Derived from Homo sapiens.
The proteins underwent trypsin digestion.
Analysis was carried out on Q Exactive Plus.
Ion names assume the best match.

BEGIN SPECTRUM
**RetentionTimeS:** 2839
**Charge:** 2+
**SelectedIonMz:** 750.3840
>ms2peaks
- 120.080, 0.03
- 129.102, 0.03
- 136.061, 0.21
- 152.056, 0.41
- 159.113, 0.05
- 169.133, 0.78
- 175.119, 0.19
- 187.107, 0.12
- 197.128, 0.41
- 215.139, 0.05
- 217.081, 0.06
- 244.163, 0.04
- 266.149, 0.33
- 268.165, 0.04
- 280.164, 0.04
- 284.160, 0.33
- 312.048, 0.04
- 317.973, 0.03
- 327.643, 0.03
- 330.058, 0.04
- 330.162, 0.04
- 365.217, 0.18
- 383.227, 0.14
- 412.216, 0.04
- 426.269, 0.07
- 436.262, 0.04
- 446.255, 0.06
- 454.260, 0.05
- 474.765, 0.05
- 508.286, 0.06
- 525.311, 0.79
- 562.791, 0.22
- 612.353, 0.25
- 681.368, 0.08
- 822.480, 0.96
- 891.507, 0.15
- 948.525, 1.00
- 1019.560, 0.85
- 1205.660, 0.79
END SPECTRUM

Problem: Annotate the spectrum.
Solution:
175.119	y1 +R
525.311	y5
822.480	y8 +PLS
197.128	b2 +PV
284.160	b3 +S
383.227	b4 +V
454.260	b5 +A
508.286	y5-NH3
891.507	y9-H3PO4
446.255	y9-H3PO4 2+
948.525	y10-H3PO4
474.765	y10-H3PO4 2+
1019.560	y11-H3PO4
1205.660	y13-H3PO4
266.149	b3-H2O
365.217	b4-H2O
169.133	a2
426.269	a5
159.113	VS-CO internal
187.107	VS internal

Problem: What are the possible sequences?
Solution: PVSVAGS[+79.9663]PLSPGPVR
Match probability: 99%